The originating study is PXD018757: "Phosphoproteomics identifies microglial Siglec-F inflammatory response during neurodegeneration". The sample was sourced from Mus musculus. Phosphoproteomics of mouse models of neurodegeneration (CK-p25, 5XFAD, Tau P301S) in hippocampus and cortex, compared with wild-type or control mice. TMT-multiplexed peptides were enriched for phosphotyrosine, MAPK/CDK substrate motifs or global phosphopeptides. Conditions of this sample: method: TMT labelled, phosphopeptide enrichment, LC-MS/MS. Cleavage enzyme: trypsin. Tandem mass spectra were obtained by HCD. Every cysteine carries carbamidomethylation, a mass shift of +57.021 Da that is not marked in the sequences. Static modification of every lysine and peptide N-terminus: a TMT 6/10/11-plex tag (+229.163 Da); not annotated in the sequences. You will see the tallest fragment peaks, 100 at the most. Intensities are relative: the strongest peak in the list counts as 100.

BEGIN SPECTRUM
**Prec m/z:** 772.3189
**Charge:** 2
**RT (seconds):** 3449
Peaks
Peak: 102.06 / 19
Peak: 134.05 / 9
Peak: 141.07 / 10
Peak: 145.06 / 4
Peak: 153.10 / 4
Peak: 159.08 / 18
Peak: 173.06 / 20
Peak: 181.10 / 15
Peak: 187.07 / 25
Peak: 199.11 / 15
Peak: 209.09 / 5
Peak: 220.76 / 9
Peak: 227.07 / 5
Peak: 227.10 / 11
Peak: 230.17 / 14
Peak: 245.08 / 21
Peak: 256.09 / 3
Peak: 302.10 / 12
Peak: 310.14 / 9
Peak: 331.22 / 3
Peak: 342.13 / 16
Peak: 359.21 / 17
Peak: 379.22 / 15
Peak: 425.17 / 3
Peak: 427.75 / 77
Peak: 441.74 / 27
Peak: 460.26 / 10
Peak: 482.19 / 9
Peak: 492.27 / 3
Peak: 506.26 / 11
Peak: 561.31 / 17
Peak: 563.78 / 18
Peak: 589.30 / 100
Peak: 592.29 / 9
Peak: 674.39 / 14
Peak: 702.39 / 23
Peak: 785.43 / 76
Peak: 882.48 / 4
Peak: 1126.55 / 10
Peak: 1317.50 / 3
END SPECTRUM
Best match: ETEIT[Phospho]PEDGED
Reliability: secure
Modified residues: phosphorylation on T5
Calculated monoisotopic mass: 1542.6177 Da
Matched intensity: 67%
Cleavages seen: 5 of 10
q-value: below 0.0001
Source protein: Band 4.1-like protein 3 (Epb41l3, Q9WV92)
Protein positions: 919-929
Taxon: Mus musculus
Order not shown by the fragments: T5-E10
What each peak is: 102.06 imm E | 134.05 y1 | 145.06 internal-DG-28 | 159.08 internal-GE-28 | 173.06 internal-DG | 187.07 internal-GE | 199.11 internal-PE-28 | 209.09 internal-PE-18 | 227.10 internal-PE | 230.17 whole tag | 245.08 y2-18 | 302.10 y3-18 | 331.22 a1 | 342.13 internal-PED | 359.21 b1 | 460.26 b2 | 561.31 a3 | 589.30 b3 | 674.39 a4 | 702.39 b4 | 785.43 b5-98 | 882.48 b6-98 | 1126.55 b8-98